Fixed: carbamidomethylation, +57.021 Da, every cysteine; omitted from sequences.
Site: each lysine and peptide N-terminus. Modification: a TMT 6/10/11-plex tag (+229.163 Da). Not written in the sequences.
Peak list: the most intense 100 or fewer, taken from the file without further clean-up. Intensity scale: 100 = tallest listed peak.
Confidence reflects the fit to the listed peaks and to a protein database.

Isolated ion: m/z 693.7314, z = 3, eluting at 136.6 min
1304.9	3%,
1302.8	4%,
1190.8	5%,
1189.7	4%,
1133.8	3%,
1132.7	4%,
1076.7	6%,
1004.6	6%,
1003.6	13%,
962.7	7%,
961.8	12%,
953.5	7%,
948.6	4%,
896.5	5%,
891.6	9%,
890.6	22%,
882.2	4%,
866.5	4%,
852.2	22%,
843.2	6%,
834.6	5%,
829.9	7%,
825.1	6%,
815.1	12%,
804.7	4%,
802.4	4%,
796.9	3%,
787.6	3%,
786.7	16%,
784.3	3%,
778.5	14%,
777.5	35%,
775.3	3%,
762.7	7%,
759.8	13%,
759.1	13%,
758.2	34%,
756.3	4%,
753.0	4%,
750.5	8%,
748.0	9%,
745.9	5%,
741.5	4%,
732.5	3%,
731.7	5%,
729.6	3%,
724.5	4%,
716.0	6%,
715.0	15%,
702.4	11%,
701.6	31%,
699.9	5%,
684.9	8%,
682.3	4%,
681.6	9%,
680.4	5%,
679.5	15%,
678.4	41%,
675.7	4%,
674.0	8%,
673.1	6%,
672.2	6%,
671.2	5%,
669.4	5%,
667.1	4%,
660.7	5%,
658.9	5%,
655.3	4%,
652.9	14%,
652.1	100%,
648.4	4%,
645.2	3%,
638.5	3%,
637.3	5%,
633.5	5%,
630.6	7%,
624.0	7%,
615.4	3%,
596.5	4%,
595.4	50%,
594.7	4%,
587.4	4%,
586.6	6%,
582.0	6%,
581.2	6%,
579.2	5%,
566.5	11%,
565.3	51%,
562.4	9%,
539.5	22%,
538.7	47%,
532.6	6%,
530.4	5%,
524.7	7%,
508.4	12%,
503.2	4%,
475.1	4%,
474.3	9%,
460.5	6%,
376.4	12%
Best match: RYPTAEEILVLGGYLR
Certainty: 99%
Elemental formula: C93[13C]4H156N23[15N]O26
Calculated mass: 2078.1727 Da
Matched intensity: 54%
Bond coverage: 9 of 15
Species: Homo sapiens
Marked peaks: 652.1 -> b_9^2, 565.3 -> y_5, 595.4 -> b_8^2, 538.7 -> b_7^2, 678.4 -> y_6, 777.5 -> y_7, 758.2 -> b_11^2, 701.6 -> b_10^2, 890.6 -> y_8, 786.7 -> b_12^2, 679.5 -> y_6 iso1, 778.5 -> y_7 iso1, 1003.6 -> y_9, 815.1 -> b_13^2, 508.4 -> y_4, 566.5 -> y_5 iso1, 891.6 -> y_8 iso1, 474.3 -> b_6^2, 1004.6 -> y_9 iso1, 1076.7 -> b_7, 896.5 -> b_14^2, 1189.7 -> b_8, 1302.8 -> b_9, 1132.7 -> y_10, 1133.8 -> y_10 iso1

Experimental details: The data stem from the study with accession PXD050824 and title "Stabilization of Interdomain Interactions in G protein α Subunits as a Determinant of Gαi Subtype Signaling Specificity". The sample derives from Homo sapiens. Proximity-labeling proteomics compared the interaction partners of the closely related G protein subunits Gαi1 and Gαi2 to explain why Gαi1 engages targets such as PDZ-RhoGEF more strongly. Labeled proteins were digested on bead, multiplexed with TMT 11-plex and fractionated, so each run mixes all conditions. Proteins were proteolysed with trypsin. Setup: Orbitrap Fusion, CID. The fragment scans are low resolution (about ±0.5 m/z).